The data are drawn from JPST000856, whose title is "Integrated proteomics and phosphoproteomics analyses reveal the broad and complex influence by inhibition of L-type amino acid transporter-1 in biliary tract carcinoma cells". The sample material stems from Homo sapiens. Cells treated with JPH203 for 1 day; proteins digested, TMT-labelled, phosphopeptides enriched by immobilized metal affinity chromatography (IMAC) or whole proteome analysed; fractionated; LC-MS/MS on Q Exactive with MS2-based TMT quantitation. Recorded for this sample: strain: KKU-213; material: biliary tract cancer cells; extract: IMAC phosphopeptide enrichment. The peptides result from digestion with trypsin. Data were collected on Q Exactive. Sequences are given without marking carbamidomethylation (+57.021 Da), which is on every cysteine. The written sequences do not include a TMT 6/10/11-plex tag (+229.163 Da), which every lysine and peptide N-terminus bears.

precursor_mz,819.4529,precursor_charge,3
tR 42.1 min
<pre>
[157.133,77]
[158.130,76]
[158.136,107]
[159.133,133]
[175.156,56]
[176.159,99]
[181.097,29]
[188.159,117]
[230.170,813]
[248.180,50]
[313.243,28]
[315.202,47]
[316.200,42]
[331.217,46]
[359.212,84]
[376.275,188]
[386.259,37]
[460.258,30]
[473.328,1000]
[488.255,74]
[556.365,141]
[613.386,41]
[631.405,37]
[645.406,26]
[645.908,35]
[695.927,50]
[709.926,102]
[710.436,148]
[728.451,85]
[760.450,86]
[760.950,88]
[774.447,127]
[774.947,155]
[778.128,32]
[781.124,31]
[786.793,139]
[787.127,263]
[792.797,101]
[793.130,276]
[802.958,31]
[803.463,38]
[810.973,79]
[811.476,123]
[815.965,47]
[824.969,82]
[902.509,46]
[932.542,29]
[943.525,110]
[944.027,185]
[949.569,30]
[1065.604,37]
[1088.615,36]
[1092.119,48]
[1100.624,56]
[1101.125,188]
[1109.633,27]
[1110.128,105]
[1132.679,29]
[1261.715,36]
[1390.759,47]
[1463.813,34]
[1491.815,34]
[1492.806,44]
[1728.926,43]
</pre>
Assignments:
  230.170 cleaved tag
  331.217 a1
  359.212 b1
  376.275 y1
  460.258 a2
  473.328 y2
  488.255 b2
  556.365 y3-H3PO4
  613.386 y4-H3PO4
  645.406 b5++
  645.908 b5++ iso1
  709.926 b6++
  710.436 y5-H3PO4
  774.447 b7++
  774.947 b7++ iso1
  786.793 prec-H3PO4+++
  787.127 prec-H3PO4+++ iso1
  815.965 b8-H2O++
  824.969 b8++
  932.542 b4
  943.525 b11-H3PO4++
  944.027 b11-H3PO4++ iso1
Peptide candidates:
#1 EESKKEETPGT(+79.97)PK (confidence 0.65)
#2 EESKKEET(+79.97)PGTPK (confidence 0.35)
Protein: Translocation protein SEC62 (SEC62, Q99442) | Precursor neutral mass: 2455.337 Da